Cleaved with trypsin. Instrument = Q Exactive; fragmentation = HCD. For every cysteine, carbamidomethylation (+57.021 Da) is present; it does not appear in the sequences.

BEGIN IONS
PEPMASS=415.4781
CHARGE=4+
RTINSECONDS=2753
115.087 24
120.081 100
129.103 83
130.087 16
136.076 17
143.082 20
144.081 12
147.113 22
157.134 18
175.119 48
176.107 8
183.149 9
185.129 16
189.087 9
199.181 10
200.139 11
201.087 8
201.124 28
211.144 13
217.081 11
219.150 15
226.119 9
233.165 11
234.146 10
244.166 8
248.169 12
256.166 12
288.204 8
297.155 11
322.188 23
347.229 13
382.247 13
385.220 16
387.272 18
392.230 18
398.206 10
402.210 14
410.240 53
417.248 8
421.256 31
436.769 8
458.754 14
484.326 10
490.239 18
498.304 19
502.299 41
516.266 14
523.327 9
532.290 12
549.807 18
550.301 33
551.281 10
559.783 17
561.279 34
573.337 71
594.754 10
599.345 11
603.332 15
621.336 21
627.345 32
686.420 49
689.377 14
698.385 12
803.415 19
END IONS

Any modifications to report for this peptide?
None to report.

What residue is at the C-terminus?
R, that is, arginine.

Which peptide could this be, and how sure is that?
{"EGKLISDINKAWER": "near certain"}

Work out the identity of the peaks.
{"175.119": "y1", "297.155": "b3-18", "402.210": "y6^2+", "410.240": "b4-18", "458.754": "y7^2+", "490.239": "y3", "516.266": "y8^2+", "523.327": "b5-18", "549.807": "b10^2+", "559.783": "y9^2+", "561.279": "y4", "689.377": "y5", "803.415": "y6"}